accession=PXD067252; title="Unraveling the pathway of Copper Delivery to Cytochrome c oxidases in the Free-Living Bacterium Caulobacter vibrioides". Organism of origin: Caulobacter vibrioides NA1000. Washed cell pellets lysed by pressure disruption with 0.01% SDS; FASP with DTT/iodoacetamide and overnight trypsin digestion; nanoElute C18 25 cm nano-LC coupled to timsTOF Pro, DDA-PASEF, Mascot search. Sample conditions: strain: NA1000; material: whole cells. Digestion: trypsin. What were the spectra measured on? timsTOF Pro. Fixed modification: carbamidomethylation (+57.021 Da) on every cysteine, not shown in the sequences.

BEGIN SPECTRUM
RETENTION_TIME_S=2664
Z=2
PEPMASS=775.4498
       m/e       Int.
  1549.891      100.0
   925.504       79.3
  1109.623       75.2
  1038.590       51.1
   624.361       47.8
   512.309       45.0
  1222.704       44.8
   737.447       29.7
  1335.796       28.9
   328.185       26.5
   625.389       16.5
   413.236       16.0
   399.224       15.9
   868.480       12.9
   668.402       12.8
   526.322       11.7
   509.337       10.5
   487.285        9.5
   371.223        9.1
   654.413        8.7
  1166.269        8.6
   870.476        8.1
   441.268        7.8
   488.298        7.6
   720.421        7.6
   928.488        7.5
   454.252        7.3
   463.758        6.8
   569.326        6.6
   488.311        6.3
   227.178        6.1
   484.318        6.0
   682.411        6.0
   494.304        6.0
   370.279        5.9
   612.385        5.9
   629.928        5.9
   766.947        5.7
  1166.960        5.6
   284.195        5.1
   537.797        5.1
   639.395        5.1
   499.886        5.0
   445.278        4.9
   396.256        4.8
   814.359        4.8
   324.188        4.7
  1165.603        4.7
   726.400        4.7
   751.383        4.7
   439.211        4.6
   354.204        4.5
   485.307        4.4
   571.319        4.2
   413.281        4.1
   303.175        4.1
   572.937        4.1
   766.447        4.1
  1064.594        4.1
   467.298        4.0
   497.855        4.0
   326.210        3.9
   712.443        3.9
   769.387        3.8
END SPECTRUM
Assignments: 1549.891 parent; 925.504 y8; 1109.623 y10; 1038.590 y9; 624.361 y5; 512.309 b5; 1222.704 y11; 737.447 y6; 1335.796 y12; 328.185 b3; 625.389 b6; 413.236 internal DILA; 868.480 y7; 668.402 y12(2+); 654.413 a7; 441.268 b4; 720.421 y6-NH3; 682.411 b7; 494.304 b5-H2O; 766.947 parent-NH3(2+); 439.211 internal GMLH; 303.175 y2; 766.447 parent-H2O(2+)
Peptide: VDILALGMLHAIQR
Est. probability: 99%
Calculated monoisotopic mass: 1548.8810 Da
Bond coverage: 9 of 13
Protein match: Error-prone DNA polymerase (dnaE2, B8H427)
Residues: 527-540
Neutral mass: 1548.885 Da